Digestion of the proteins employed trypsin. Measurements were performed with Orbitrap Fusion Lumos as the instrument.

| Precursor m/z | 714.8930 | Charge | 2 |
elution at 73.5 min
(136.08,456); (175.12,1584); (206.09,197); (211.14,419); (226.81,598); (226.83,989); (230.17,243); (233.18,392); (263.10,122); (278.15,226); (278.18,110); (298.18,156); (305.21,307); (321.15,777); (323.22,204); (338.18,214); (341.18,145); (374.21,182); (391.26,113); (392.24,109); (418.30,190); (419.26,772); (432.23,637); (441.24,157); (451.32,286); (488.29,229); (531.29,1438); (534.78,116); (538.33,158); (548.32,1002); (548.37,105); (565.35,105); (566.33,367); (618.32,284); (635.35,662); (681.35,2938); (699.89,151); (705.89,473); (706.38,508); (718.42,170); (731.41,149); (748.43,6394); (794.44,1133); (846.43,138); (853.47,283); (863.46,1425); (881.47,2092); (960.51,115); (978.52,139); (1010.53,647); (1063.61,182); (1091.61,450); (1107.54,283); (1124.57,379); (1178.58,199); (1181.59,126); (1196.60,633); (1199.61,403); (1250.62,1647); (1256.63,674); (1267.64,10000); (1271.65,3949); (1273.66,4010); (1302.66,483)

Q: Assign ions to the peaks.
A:
  175.12 y1
  338.18 y2
  548.32 y4
  635.35 y5
  748.43 y6
  863.46 y7
  432.23 y7²⁺
  1010.53 y8
  419.26 b1
  566.33 b2
  681.35 b3
  794.44 b4
  881.47 b5
  978.52 b6
  1091.61 b7
  321.15 y2-NH3
  531.29 y4-NH3
  618.32 y5-NH3
  731.41 y6-NH3
  846.43 y7-NH3
  960.51 b6-H2O
  391.26 a1
  538.33 a2
  853.47 a5
  1063.61 a7
  705.89 precursor-H2O²⁺
  706.38 precursor-NH3²⁺
  211.14 int PL
  263.10 int FD
  298.18 int LSP
  374.21 int PLY
  136.08 immonium Y
  305.21 tag ion

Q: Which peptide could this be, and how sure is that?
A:
1. (tmtpro)-NFDLSPLYR (very strong, 99%)